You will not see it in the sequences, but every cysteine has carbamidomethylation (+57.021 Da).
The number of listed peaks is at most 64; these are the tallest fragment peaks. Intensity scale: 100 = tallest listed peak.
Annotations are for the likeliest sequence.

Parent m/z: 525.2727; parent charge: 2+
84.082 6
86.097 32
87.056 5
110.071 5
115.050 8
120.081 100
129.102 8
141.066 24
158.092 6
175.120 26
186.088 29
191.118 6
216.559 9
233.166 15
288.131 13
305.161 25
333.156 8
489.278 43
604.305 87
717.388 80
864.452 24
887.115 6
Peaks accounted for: 86.097 is immonium L/I, 87.056 is a2, 115.050 is b2, 120.081 is immonium F, 158.092 is a3, 175.120 is y1, 186.088 is b3, 305.161 is a4, 333.156 is b4, 489.278 is y4, 604.305 is y5, 717.388 is y6, 864.452 is y7
Proposed peptides:
1) GGAFLDQSVR	99%
Mods: none
Formula: C45H72N14O15
Error: +0.7 ppm
Matched intensity: 84%
Bond coverage: 6 of 9
Observed mass: 1048.531 Da

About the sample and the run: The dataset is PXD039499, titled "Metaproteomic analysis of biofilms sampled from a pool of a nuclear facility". Recorded for this sample: organism: biofilm bacterial community (Sphingomonas, Caulobacter, Acidovorax); material: biofilm scraped from pool wall; setting: storage pool for radioactive materials in a nuclear facility. Protein digestion was performed with trypsin. Recorded on Q Exactive HF.